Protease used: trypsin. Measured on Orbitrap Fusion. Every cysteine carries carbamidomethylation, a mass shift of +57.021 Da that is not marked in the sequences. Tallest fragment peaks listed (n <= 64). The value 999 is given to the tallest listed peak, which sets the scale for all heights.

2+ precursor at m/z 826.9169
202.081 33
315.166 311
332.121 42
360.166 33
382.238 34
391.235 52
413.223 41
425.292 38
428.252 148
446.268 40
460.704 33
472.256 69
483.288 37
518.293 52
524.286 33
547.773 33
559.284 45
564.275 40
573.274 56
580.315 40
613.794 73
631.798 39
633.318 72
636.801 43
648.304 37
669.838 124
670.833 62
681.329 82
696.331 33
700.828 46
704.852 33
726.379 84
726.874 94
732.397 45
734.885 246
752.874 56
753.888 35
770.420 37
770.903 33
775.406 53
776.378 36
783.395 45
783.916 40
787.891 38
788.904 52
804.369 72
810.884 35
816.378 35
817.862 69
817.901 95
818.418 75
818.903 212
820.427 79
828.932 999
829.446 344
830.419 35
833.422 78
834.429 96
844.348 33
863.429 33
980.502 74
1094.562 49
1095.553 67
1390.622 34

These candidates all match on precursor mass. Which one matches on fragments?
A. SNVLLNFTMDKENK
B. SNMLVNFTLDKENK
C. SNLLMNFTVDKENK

Answer: C (SNLLMNFTVDKENK).

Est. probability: 0.99
Assigned peaks:
315.166 b3
428.252 b4
669.838 y11(2+)
817.901 parent-H2O(2+)
726.874 y12(2+) M+1
726.379 y12(2+)
833.422 y7
818.418 parent-NH3(2+)
980.502 y8
633.318 y5
472.256 internal-NLLM
518.293 y4
1094.562 y9
783.395 y13(2+)
559.284 b5
732.397 y6
547.773 y9(2+)
202.081 b2